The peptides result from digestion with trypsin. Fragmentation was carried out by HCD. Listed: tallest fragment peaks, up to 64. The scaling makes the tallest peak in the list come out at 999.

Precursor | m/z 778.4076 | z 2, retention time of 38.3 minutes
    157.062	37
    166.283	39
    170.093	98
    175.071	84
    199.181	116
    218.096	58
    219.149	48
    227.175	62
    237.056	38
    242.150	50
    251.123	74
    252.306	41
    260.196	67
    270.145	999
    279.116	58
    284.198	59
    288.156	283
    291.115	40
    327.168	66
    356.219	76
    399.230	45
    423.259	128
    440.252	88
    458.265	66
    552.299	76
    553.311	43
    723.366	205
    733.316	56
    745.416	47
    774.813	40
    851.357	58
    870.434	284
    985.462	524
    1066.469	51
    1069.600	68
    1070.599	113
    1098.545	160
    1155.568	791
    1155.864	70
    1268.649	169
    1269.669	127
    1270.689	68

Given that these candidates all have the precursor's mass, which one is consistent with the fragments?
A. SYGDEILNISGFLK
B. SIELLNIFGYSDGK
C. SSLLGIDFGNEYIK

Result: C, SSLLGIDFGNEYIK. Matched b and y ions stand at 1 for A, 0 for B and 12 for C.

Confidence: 0.99
Annotated peaks:
157.062  b2-H2O
175.071  b2
199.181  internal LL-CO
227.175  internal LL
260.196  y2
270.145  b3-H2O
284.198  internal LLG
288.156  b3
423.259  y3
440.252  b5-H2O
458.265  b5
552.299  y4
723.366  y6
870.434  y7
985.462  y8
1098.545  y9
1155.568  y10
1268.649  y11